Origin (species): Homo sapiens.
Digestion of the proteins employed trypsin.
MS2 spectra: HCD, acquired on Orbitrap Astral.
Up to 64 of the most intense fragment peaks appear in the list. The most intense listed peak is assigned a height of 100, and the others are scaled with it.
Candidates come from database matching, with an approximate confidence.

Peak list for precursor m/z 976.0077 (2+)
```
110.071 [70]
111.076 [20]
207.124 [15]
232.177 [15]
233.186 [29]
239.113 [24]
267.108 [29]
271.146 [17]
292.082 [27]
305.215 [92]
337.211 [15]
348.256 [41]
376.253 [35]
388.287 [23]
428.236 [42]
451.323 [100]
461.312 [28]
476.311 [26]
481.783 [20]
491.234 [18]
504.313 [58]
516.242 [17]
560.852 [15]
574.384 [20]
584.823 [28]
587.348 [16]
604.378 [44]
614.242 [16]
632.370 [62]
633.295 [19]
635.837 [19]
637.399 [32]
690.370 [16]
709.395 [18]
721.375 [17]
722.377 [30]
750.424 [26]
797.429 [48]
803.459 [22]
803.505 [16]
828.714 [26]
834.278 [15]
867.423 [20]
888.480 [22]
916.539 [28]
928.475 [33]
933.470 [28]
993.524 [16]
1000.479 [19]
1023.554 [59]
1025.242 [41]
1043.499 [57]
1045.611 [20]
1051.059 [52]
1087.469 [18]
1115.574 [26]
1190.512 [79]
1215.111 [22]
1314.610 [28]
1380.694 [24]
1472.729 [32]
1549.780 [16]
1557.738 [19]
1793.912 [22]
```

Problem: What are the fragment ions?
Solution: 305.215 [intact tag], 348.256 [a1], 376.253 [b1], 451.323 [y1], 476.311 [a2], 504.313 [b2], 604.378 [a3], 632.370 [b3], 637.399 [y2], 797.429 [y3], 928.475 [y4], 1023.554 [b6], 1043.499 [y5], 1314.610 [b8], 1557.738 [y9-18]

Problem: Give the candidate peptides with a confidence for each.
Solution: (tmtpro)-AQQYLDMC(cam)WK(tmtpro), 99%

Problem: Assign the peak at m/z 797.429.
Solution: The ion y3 accounts for m/z 797.429: the last 3 residues (CWK), charge 1+.

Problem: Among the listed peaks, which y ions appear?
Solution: y1, y2, y3, y4 and y5.